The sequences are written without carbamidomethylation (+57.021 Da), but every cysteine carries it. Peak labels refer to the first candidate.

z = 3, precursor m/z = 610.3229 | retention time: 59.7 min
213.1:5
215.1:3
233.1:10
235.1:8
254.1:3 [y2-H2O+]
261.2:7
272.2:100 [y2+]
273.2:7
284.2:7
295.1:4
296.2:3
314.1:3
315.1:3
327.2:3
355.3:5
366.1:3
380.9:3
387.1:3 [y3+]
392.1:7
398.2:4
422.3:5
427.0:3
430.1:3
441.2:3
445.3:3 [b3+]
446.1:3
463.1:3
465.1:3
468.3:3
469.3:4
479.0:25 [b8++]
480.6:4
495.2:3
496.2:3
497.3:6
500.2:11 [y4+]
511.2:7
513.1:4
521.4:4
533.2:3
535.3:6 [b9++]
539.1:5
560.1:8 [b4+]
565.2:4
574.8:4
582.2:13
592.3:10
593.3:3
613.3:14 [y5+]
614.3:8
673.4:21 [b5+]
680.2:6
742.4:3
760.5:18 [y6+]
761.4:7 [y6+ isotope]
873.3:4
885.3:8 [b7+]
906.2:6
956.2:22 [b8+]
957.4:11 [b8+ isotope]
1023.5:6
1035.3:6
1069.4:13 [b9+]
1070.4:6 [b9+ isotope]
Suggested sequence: DMK[Butyryl]DLPDALFIIDPR
Estimated probability: 0.75
Lower-ranked matches: nothing close
Precursor neutral mass: 1827.947 Da

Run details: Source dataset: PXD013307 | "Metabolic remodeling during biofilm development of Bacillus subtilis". Derived from Bacillus subtilis subsp. subtilis NCIB 3610 = ATCC 6051 = DSM 10. Recorded for this sample: strain: NCIB 3610; material: pellicle biofilm cells; time: 28 h. Proteins were digested with trypsin. Fragmentation was done with HCD. Fragment m/z values are accurate only to about 0.5.